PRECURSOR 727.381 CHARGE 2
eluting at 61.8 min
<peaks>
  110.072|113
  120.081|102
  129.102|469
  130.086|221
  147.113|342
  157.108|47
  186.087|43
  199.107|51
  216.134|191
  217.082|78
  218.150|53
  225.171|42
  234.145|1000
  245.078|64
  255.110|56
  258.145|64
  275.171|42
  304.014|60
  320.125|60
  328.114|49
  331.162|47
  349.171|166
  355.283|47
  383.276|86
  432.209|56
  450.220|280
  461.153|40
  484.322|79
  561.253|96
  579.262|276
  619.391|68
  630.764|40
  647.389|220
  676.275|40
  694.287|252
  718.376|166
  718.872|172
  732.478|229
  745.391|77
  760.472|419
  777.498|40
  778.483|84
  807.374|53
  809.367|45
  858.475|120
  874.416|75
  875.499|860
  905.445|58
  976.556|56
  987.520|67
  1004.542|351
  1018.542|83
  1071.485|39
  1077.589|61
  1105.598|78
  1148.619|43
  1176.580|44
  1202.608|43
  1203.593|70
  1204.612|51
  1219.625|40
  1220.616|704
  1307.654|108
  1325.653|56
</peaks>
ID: RLITYLN(+0.98)ETDSK
P(correct): 99%
PTMs: deamidation on N7 | Monoisotopic mass: 1452.7460 Da | Backbone bonds with an ion: 9 of 11 | Species: Helicobacter cinaedi | Precursor neutral mass: 1452.747 Da | Order not shown by the fragments: R1-I3
Ion assignments: {"y1-H2O": 129.102, "y1-NH3": 130.086, "y1": 147.113, "y2-H2O": 216.134, "internal TD": 217.082, "y2": 234.145, "internal N(+0.98)E": 245.078, "y3-H2O": 331.162, "y3": 349.171, "a3": 355.283, "b3": 383.276, "y4-H2O": 432.209, "y4": 450.220, "internal N(+0.98)ETD": 461.153, "b4": 484.322, "y5-H2O": 561.253, "y5": 579.262, "a5": 619.391, "b5": 647.389, "y6-H2O": 676.275, "y6": 694.287, "precursor-H2O++": 718.376, "precursor-NH3++": 718.872, "a6": 732.478, "b6": 760.472, "y7": 807.374, "b7-NH3": 858.475, "b7": 875.499, "b8-NH3": 987.520, "b8": 1004.542, "y9": 1071.485, "a9": 1077.589, "b9": 1105.598, "b10-H2O": 1202.608, "b10-NH3": 1203.593, "b10": 1220.616, "b11": 1307.654}

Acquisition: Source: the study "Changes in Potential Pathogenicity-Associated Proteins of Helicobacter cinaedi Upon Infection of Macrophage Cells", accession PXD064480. The sample analysed here came from Helicobacter cinaedi CCUG 18818 = ATCC BAA-847. Protein cleavage by trypsin. Acquired on Q Exactive HF.